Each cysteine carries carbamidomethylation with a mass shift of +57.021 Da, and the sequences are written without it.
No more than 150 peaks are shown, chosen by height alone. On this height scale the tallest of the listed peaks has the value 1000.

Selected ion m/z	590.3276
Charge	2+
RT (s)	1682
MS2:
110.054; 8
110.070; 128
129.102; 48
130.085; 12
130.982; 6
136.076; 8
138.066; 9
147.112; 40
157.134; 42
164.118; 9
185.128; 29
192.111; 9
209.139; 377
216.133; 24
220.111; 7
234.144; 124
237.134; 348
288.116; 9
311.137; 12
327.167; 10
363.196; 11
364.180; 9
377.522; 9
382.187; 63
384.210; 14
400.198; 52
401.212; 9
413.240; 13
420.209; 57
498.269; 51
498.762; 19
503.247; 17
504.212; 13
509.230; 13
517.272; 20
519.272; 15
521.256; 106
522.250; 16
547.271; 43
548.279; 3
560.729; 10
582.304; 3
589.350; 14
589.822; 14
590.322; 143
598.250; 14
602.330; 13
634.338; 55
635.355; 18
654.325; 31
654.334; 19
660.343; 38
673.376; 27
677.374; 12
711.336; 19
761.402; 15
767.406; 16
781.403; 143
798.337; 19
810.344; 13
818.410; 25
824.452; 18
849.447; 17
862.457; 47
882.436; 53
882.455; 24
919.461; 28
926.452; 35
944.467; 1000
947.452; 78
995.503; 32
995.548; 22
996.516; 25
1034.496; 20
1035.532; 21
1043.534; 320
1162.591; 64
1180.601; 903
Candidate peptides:
1. ALIDLHANANK, fairly high, 90%
Modifications: none | Calculated mass: 1178.6408 Da | Precursor error: -0.1 ppm | Explained intensity: 12% | Backbone bonds with an ion: 6 of 10 | Neutral mass: 1178.641 Da
Peak assignments: 590.322 [prec(2+)], 110.070 [imm(H)], 882.436 [y8], 498.269 [y9(2+)], 129.102 [y1-18], 157.134 [a2], 147.112 [y1], 185.128 [b2], 517.272 [y5], 654.334 [y6], 767.406 [y7], 384.210 [y7(2+)], 413.240 [b4], 130.085 [y1-17]
Probable co-eluting peptide: HVYFITGESK [z=2] - 234.144 [y2], 237.134 [b2], 400.198 [b3], 420.209 [y4], 521.256 [y5], 634.338 [y6], 761.402 [b6], 781.403 [y7], 944.467 [y8], 1034.496 [b9], 1043.534 [y9]

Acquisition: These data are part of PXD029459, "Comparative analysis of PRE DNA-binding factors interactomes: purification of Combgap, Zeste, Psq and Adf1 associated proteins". The sample was prepared from Drosophila melanogaster. Experimental condition: strain: S2 cells; material: nuclear extract; extract: immunoprecipitation eluate. Proteolysis was carried out with trypsin. Spectra were acquired on Orbitrap Fusion Lumos.